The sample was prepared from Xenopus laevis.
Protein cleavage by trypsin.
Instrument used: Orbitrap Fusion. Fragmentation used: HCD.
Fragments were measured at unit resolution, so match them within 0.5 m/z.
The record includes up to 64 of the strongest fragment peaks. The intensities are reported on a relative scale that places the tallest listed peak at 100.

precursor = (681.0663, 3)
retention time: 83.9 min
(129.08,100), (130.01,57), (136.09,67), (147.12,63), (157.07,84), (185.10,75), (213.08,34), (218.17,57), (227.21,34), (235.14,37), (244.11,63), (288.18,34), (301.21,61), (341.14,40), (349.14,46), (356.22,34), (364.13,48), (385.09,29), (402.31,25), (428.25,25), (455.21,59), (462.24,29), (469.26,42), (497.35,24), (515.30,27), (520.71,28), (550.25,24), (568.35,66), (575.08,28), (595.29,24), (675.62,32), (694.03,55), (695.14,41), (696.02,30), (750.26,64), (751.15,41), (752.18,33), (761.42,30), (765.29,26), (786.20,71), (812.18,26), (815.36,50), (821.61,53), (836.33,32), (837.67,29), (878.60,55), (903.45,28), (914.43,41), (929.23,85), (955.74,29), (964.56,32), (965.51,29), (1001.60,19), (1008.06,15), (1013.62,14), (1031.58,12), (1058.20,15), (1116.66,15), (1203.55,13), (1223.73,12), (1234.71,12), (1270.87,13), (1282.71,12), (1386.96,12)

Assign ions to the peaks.
129.08: y(1)-18, 929.23: y(17)^2+, 157.07: a(2), 185.10: b(2), 786.20: y(14)^2+, 750.26: y(13)^2+, 147.12: y(1), 218.17: y(2), 694.03: y(12)^2+, 878.60: y(16)^2+, 821.61: y(15)^2+, 349.14: y(3), 288.18: y(5)^2+, 964.56: y(18)^2+, 462.24: y(4), 955.74: y(18)-18^2+, 903.45: b(17)-18^2+, 428.25: b(9)^2+, 1386.96: y(12), 1223.73: b(12)

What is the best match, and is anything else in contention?
LATNAAITVLRVDQIIMAK
P(correct): 99%

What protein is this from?
T-complex protein 1 subunit theta (cct8.L, A0A8J0UAE2), residues 510 to 528; the same sequence is also encoded elsewhere (other genes: 4).

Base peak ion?
m/z 129.08, ion y(1)-18, the last residue (K), charge 1+ after loss of water.

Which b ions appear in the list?
b2, b9 and b12.